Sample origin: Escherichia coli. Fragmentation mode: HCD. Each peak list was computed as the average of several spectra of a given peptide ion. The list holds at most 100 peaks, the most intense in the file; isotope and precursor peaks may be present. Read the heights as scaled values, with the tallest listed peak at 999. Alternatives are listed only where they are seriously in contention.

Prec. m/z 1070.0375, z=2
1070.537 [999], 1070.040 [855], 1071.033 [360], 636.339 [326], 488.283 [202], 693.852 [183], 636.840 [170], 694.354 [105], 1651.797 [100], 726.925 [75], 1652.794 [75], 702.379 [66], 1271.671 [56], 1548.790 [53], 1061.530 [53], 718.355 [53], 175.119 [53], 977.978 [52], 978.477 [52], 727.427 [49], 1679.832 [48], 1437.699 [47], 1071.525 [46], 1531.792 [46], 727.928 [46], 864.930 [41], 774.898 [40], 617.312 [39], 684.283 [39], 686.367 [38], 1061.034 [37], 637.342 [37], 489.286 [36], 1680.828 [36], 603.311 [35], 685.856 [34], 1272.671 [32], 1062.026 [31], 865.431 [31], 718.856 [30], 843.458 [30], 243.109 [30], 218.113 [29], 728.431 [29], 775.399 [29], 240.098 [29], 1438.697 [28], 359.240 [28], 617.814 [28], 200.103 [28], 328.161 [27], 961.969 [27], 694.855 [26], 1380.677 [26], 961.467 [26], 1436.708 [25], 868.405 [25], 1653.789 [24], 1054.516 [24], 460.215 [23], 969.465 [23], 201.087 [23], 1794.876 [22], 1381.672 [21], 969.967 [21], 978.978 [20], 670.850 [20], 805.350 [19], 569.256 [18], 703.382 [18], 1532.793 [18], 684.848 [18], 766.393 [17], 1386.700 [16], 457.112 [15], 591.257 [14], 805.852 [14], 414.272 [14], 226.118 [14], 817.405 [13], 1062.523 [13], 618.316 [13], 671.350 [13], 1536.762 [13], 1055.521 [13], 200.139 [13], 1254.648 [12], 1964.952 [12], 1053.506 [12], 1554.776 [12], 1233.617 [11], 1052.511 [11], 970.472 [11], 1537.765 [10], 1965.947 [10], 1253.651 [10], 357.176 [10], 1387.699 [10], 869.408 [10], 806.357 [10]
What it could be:
- AIPEGAVDN(deam)GQLRDVN(deam)EAIR (secure, 99%)
Modified residues: deamidation on N9 and deamidation on N16; Chemical formula: C89H147N27O34
Annotated peaks: 175.119 y_1+, 201.087 int. EA, 357.176 int. EGAV, 359.240 y_3+, 488.283 y_4+, 489.286 y_4+ iso1, 569.256 int. PEGAVD, 603.311 y_5+, 636.339 y_11++, 636.840 y_11++ iso1, 637.342 y_11++ iso2, 684.848 y_12-H2O++, 693.852 y_12++, 694.354 y_12++ iso1, 694.855 y_12++ iso2, 702.379 y_6+, 703.382 y_6+ iso1, 817.405 y_7+, 864.930 y_16++, 865.431 y_16++ iso1, 868.405 b_9+, 869.408 b_9+ iso1, 969.465 y_18-NH3++, 969.967 y_18-NH3++ iso1, 970.472 y_18-NH3++ iso2, 977.978 y_18++, 978.477 y_18++ iso1, 978.978 y_18++ iso2, 1061.034 parent-H2O++, 1061.530 parent-NH3++, 1062.026 parent-NH3++ iso1, 1062.523 parent-NH3++ iso2, 1070.040 parent++, 1070.537 parent++ iso1, 1071.033 parent++ iso2, 1071.525 parent++ iso3, 1253.651 y_11-H2O+, 1254.648 y_11-NH3+, 1271.671 y_11+, 1272.671 y_11+ iso1, 1386.700 y_12+, 1387.699 y_12+ iso1, 1437.699 b_14+, 1438.697 b_14+ iso1, 1536.762 b_15+, 1537.765 b_15+ iso1, 1651.797 b_16+, 1652.794 b_16+ iso1, 1653.789 b_16+ iso2, 1964.952 b_19+, 1965.947 b_19+ iso1